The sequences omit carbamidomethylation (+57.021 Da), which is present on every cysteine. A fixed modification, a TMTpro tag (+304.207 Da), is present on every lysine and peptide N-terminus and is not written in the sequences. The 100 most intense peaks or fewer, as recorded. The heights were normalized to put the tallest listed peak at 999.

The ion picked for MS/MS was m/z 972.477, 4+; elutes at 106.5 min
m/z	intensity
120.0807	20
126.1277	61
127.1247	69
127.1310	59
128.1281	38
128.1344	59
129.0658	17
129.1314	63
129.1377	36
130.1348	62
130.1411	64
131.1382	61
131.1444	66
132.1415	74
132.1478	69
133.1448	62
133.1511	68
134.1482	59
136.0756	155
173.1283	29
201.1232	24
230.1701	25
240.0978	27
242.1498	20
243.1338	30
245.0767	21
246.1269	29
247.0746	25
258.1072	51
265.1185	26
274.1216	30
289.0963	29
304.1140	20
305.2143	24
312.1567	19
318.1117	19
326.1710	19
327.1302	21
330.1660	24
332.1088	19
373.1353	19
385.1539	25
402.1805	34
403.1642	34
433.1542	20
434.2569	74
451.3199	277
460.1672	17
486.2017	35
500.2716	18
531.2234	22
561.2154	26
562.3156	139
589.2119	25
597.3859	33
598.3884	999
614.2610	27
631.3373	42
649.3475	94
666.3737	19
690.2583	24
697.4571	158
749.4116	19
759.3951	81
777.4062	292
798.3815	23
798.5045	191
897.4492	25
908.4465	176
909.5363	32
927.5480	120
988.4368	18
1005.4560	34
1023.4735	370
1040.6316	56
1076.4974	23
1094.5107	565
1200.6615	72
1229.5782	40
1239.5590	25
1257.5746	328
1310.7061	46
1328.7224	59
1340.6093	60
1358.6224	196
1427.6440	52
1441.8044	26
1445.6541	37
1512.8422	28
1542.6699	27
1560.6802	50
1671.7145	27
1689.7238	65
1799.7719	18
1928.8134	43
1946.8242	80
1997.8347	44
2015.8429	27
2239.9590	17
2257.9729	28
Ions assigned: y1 +K = 451.3199; y2 +F = 598.3884; y3 +V = 697.4571; y4 +T = 798.5045; y5 +E = 927.5480; y6 +L = 1040.6316; y7 +C = 1200.6615; y8 +Q = 1328.7224; y9 +I = 1441.8044; y10 +A = 1512.8422; b1 +E = 434.2569; b2 +Q = 562.3156; b3 +S = 649.3475; b4 +Q = 777.4062; b5 +M = 908.4465; b6 +D = 1023.4735; b7 +A = 1094.5107; b8 +Y = 1257.5746; b9 +T = 1358.6224; b10 +S = 1445.6541; b11 +D = 1560.6802; b12 +E = 1689.7238; b14 +QE = 1946.8242; y5-18 = 909.5363; y8-18 = 1310.7061; b3-18 = 631.3373; b4-18 = 759.3951; b6-18 = 1005.4560; b7-18 = 1076.4974; b8-18 = 1239.5590; b9-18 = 1340.6093; b10-18 = 1427.6440; b11-18 = 1542.6699; b12-18 = 1671.7145; b13-18 = 1799.7719; b14-18 = 1928.8134; b15-18 = 2015.8429; b17-18 = 2257.9729; a4 = 749.4116; a8 = 1229.5782; int SL-28 = 173.1283; int SL = 201.1232; int EQ-18 = 240.0978; int IQ = 242.1498; int LE = 243.1338; int DE = 245.0767; int CL-28 = 246.1269; int MD = 247.0746; int EQ = 258.1072; int YT = 265.1185; int CL = 274.1216; int QC = 289.0963; int TSD = 304.1140; int ESL-18 = 312.1567; int MDA = 318.1117; int ESL = 330.1660; int SDE = 332.1088; int DEQ = 373.1353; int CLE-18 = 385.1539; int IQC = 402.1805; int CLE = 403.1642; int TSDE = 433.1542; int SDEQ = 460.1672; int QCLE = 531.2234; imm. F = 120.0807; imm. Y = 136.0756; intact tag = 305.2143; reporter = 126.1277; reporter = 127.1247; reporter = 127.1310; reporter = 128.1281; reporter = 128.1344; reporter = 129.1314; reporter = 129.1377; reporter = 130.1348; reporter = 130.1411; reporter = 131.1382; reporter = 131.1444; reporter = 132.1415; reporter = 132.1478; reporter = 133.1448; reporter = 133.1511; reporter = 134.1482
First choice: EQSQMDAYTSDEQESLEVAIQCLETVFK (99%)
Elemental formula: C154[13C]14H266N36[15N]4O60S2; Matched intensity: 94%; Bond coverage: 23 of 27; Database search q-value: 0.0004; Protein match: Small glutamine-rich tetratricopeptide repeat-containing protein beta (Sgtb, Q80W98); Taxon: Rattus norvegicus; Residues whose order the peaks leave open: Q13-E14, S15-V18

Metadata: Organism: Rattus norvegicus. Recorded for this sample: material: hippocampus; time: young adult (8 weeks old at start); tmt mix: ethanol gavage and water gavage rats; fraction: 18. Digestion was done with trypsin. The instrument in this experiment was Q Exactive HF.